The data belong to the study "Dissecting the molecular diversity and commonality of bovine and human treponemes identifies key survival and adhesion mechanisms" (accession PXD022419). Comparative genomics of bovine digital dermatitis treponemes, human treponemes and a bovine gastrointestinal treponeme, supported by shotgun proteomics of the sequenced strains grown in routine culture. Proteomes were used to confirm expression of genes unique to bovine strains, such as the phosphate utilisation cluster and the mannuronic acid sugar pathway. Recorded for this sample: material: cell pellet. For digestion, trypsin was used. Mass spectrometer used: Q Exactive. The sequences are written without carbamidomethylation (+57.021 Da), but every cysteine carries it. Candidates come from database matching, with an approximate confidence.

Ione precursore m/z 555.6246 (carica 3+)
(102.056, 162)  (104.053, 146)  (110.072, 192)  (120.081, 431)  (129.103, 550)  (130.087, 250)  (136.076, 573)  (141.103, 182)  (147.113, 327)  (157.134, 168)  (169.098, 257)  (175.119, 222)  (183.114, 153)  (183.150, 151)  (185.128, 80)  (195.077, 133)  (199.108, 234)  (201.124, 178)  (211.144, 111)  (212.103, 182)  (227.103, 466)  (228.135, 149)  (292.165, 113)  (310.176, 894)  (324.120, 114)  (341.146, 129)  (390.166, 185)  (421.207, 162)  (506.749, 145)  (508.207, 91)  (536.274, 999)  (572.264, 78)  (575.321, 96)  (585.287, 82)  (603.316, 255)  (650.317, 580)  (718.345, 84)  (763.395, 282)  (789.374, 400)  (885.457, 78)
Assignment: APITGYADLLNPEYK
Chance of being right: 0.99
Molecular formula: C77H117N17O24
Theoretical neutral mass: 1663.8457 Da
Mass error: +3.7 ppm
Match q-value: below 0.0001
From protein: ABC transporter, solute-binding protein (FUT82_08720, A0A0B7GSH4)
Location: 139-153
Matched peaks: imm E at 102.06, y1-18 at 129.10, y1-17 at 130.09, imm Y at 136.08, a2 at 141.10, y1 at 147.11, b2 at 169.10, int. PI-28 at 183.15, int. PE-28 at 199.11, int. PI at 211.14, int. NP at 212.10, int. PE at 227.10, int. LN at 228.14, y2-18 at 292.17, y2 at 310.18, int. NPE at 341.15, int. PEY at 390.17, y3-18 at 421.21, y4 at 536.27, a6 at 575.32, b6 at 603.32, y5 at 650.32, y6 at 763.40, b8 at 789.37